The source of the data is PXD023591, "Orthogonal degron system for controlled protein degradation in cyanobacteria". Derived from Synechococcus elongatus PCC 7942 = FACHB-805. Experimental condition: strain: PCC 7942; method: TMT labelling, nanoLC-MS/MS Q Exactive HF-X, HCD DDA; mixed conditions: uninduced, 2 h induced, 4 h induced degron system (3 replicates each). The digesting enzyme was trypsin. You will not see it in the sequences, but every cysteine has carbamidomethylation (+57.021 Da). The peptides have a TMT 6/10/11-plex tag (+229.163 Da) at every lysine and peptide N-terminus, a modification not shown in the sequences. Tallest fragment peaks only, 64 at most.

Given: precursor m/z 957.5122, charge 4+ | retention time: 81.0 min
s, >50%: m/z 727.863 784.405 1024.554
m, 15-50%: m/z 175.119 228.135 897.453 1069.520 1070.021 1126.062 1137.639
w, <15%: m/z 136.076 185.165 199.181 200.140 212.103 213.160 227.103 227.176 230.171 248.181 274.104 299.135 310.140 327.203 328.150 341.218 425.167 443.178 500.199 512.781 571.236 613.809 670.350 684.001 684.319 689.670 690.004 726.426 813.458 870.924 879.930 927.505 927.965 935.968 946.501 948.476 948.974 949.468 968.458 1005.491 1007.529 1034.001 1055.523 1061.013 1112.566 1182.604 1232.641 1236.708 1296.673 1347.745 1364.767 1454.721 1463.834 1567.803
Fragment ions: y1 +R (175.12), y8 (726.43), y9 +S (813.46), y10 +N (927.51), y11 +P (1024.55), y11²⁺ (512.78), y12 +L (1137.64), y13 +V (1236.71), y14 +Q (1364.77), y15 +V (1463.83), b9²⁺ (613.81), b10²⁺ +I (670.35), b11 +D (1454.72), b11²⁺ (727.86), b12 +L (1567.80), b12²⁺ (784.41), b14²⁺ +PE (897.45), b16²⁺ +TD (1005.49), b17²⁺ +G (1034.00), b18²⁺ +A (1069.52), b19²⁺ +L (1126.06), b20²⁺ +I (1182.60), y11-NH3 (1007.53), y14-NH3 (1347.75), b18-NH3²⁺ (1061.01), internal IV-CO (185.17), internal LI-CO (199.18), internal VQ-CO (200.14), internal NP (212.10), internal IV (213.16), internal PE (227.10), internal LI (227.18), internal VQ (228.14), internal TDG (274.10), internal PNS (299.14), internal PET-H2O (310.14), internal VQV (327.20), internal PET (328.15), internal IVQ (341.22), internal PETD (443.18), internal PETDG (500.20), internal PETDGA (571.24), cleaved tag (230.17), b18²⁺ M+1 (1070.02)
Top candidate: ENNRNPNASIDLPETDGALIVQVLPNSPAAAAGIR (0.99)
PTMs: only the fixed ones; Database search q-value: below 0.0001; From protein: PDZ/DHR/GLGF (Synpcc7942_1101, Q31P88); Organism: Synechococcus elongatus; Precursor neutral mass: 3826.020 Da; Residues the ladder does not order: E1-S9, P13-E14, T15-D16, P28-I34